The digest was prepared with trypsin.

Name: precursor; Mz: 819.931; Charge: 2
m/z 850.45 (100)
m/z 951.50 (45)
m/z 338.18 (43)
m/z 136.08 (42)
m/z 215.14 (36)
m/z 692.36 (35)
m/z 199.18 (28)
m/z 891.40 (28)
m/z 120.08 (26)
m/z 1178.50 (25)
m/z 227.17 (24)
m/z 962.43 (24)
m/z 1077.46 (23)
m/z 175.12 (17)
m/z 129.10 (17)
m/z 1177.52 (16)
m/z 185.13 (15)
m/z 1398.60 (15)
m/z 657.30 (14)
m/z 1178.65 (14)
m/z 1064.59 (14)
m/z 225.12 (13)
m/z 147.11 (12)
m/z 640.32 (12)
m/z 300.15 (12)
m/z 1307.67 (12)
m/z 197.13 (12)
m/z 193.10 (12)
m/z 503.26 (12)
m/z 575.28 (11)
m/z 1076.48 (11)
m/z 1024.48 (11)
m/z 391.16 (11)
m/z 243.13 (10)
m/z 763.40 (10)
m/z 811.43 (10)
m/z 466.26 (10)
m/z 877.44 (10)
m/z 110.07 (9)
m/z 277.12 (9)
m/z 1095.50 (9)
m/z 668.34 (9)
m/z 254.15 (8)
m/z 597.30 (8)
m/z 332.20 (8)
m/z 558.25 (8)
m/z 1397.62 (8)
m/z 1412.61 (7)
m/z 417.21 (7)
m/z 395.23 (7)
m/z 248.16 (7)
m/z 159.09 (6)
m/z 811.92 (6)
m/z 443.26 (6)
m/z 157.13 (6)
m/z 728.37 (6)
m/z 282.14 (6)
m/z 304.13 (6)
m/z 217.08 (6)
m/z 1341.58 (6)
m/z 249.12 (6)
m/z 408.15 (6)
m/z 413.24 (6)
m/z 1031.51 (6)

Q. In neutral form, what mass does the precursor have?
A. Neutral mass: 1637.847 Da; formula: (m/z − 1.00728) × 2.

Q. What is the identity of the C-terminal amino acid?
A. R (arginine).

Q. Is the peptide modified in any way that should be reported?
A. Nope.

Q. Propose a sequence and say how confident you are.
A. IAFENLTPLHAQER
Probability correct: 99%

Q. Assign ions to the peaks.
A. 175.12 (y1), 503.26 (y4), 640.32 (y5), 850.45 (y7), 951.50 (y8), 1064.59 (y9), 1307.67 (y11), 763.40 (y13(2+)), 185.13 (b2), 332.20 (b3), 575.28 (b5), 417.21 (y7-17(2+)), 558.25 (b5-17), 157.13 (a2), 391.16 (int FEN), 110.07 (imm. H), 120.08 (imm. F)
Probably mixed in: EIGYTNAAYGFDYR (2+), giving 243.13 (b2), 300.15 (b3), 338.18 (y2), 657.30 (y5), 891.40 (y7), 962.43 (y8), 1076.48 (y9), 1177.52 (y10)